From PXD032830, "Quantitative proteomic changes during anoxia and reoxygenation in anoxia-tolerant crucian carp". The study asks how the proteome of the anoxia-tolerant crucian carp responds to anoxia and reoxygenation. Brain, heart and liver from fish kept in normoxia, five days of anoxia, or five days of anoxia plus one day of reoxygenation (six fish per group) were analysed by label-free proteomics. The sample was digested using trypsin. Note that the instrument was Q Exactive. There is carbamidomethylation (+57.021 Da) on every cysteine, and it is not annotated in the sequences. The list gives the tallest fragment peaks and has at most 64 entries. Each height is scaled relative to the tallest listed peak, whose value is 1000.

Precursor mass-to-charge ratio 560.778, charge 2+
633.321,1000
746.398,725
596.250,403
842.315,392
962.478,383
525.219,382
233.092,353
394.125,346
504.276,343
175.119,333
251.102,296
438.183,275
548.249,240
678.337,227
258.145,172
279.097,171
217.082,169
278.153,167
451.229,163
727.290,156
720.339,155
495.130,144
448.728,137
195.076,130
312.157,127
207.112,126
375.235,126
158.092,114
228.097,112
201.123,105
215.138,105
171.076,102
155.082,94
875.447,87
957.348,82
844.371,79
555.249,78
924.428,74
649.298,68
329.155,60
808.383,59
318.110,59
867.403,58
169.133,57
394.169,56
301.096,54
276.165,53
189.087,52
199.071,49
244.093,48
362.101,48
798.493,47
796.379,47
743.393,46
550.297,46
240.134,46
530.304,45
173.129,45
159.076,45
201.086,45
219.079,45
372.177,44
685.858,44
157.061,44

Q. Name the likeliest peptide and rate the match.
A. ASSELEEVTR (near certain)

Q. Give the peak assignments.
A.
| m/z | ion |
|---|---|
| 175.119 | y1 |
| 276.165 | y2 |
| 375.235 | y3 |
| 504.276 | y4 |
| 633.321 | y5 |
| 746.398 | y6 |
| 875.447 | y7 |
| 962.478 | y8 |
| 159.076 | b2 |
| 158.092 | y1-NH3 |
| 228.097 | b3-H2O |
| 372.177 | int. ELE |

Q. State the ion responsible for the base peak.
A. It is y5 at m/z 633.321: the last 5 residues (EEVTR), charge 1+.

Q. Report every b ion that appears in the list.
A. b2.